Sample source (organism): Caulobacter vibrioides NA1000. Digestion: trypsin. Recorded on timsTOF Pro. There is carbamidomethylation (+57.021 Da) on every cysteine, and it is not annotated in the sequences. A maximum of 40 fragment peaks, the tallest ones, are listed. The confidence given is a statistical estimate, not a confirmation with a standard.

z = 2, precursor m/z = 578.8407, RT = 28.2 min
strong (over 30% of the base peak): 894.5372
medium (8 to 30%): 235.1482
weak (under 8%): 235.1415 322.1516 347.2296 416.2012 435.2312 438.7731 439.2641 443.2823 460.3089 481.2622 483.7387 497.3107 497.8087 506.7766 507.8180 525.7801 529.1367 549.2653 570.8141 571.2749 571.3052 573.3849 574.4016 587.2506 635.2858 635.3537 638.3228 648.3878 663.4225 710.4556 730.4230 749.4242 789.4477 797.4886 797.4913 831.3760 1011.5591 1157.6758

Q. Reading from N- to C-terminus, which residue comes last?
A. Lysine, symbol K.

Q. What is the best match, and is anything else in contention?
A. YVPSHLISLK
Probability: 0.99

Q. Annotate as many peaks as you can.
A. 894.5372 is y8 | 235.1415 is a2 | 797.4886 is y7 | 710.4556 is y6 | 635.3537 is internal PSHLIS | 322.1516 is internal PSH | 439.2641 is y8-NH3++ | 443.2823 is y4-NH3 | 438.7731 is y8-H2O++ | 497.8087 is y9++ 13C | 347.2296 is y3 | 460.3089 is y4 | 497.3107 is y9++